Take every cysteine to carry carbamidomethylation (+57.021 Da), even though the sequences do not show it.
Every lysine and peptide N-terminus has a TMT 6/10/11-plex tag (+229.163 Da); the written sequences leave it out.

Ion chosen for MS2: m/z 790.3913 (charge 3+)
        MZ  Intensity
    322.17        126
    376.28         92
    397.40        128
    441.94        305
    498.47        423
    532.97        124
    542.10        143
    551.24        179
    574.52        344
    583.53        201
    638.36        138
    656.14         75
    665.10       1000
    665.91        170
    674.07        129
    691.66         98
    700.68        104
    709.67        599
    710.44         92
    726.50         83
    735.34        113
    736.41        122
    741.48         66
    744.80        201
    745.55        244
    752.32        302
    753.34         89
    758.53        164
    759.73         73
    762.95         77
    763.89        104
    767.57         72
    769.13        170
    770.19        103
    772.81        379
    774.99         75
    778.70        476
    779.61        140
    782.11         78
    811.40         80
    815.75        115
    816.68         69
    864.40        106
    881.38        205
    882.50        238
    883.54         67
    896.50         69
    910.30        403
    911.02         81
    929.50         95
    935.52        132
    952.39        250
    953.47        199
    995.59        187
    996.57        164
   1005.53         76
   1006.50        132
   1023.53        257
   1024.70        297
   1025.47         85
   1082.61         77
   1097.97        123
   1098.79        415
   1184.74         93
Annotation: y2 +FR 322.17, y4 +DN 551.24, y5 +S 638.36, y6 +N 752.32, y7 +E 881.38, y8 +A 952.39, y9 +A 1023.53, b7 811.40, b8 +A 882.50, b9 +L 995.59, b9^2 498.47, b10 +S 1082.61, b10^2 542.10, b12^2 +TY 674.07, b13^2 +A 709.67, b17^2 910.30, b19^2 +DN 1024.70, b20^2 +F 1097.97, y9-H2O 1005.53, b10-H2O^2 532.97, b11-H2O^2 583.53, b12-H2O^2 665.10, y6-NH3 or y13-H2O^2 735.34, b14^2 or y13^2 744.80, y7-NH3 or b8-H2O 864.40, y6 M+1 753.34, b8 M+1 883.54
Top candidate: GPP[+15.9949]GVSAALSTYAAENSDNFR
Est. probability: 65%
Could also be: another sequence or form, 35%

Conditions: Sample: Mus musculus. The protease used was trypsin. Peptides were fragmented with CID and the spectra were recorded on Orbitrap Fusion Lumos. Fragment tolerance: 0.5 m/z.